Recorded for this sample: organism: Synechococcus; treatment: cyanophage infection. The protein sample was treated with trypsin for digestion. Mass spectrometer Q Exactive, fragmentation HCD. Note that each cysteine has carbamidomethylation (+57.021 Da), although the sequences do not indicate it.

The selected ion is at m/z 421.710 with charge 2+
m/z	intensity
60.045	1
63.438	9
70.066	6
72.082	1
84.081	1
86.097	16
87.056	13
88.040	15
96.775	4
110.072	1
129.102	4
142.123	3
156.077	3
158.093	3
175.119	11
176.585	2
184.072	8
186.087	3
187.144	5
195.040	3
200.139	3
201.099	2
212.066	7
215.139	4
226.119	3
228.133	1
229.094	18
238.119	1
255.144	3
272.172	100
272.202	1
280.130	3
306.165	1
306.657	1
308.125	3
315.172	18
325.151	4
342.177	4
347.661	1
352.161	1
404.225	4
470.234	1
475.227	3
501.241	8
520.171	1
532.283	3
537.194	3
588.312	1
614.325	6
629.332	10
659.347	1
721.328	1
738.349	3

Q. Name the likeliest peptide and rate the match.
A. NNLNDPR (90%)

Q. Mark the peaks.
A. imm(P) = 70.066, imm(L/I) = 86.097, a1 = 87.056, imm(D) = 88.040, y1-NH3 = 158.093, y1 = 175.119, int NL-CO = 200.139, a2 = 201.099, b2-NH3 = 212.066, int NL = 228.133, b2 = 229.094, y2-NH3 = 255.144, y2 = 272.172, b3-NH3 = 325.151, b3 = 342.177, y4 = 501.241, y5 = 614.325

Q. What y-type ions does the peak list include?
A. y1, y2, y4 and y5.

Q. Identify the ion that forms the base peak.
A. The ion observed at m/z 272.172 is y2. It represents the last 2 residues (PR), charge 1+.